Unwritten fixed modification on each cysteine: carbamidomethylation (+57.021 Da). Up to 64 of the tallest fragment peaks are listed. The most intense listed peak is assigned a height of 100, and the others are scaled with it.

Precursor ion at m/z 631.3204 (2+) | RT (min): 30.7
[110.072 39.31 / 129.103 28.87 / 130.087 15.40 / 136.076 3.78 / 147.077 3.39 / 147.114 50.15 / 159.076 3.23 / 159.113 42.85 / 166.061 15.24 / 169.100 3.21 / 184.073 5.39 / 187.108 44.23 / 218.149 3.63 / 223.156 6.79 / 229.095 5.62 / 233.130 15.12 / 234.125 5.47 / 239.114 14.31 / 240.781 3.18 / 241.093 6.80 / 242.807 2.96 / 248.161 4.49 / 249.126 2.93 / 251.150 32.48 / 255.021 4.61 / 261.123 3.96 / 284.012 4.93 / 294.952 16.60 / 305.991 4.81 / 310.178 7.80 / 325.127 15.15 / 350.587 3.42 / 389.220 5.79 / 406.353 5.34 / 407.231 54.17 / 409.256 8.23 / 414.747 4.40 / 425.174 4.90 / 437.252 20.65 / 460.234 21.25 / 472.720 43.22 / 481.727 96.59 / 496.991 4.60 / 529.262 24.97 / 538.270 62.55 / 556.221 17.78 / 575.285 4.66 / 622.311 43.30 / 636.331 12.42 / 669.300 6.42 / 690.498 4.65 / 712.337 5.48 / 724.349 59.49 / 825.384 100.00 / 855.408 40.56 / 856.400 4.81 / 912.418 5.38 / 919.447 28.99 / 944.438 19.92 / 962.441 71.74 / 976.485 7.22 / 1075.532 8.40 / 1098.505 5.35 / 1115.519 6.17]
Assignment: SVIHTGEMPYK [confident]
Matched intensity: 75%; Backbone bonds with an ion: 7 of 10; Protein match: Zinc finger protein 550 (ZNF550, Q7Z398); Location: 390-400; Protein's organism: Homo sapiens; Measured neutral mass: 1260.626 Da
Annotated peaks:
110.072  imm(H)
129.103  y1-18
130.087  y1-17
136.076  imm(Y)
147.114  y1
159.076  internal TG
159.113  a2
169.100  b2-18
187.108  b2
223.156  internal IH-28
233.130  internal PY-28
239.114  internal HT
251.150  internal IH
261.123  internal PY
310.178  y2
389.220  y3-18
407.231  y3
409.256  a4
437.252  b4
472.720  y8-18^2+
481.727  y8^2+
529.262  y9-18^2+
538.270  y4
622.311  precursor-18^2+
825.384  y7
855.408  b8
944.438  y8-18
962.441  y8
1075.532  y9
1115.519  b10

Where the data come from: Species: Homo sapiens. Precursor fragmentation: HCD.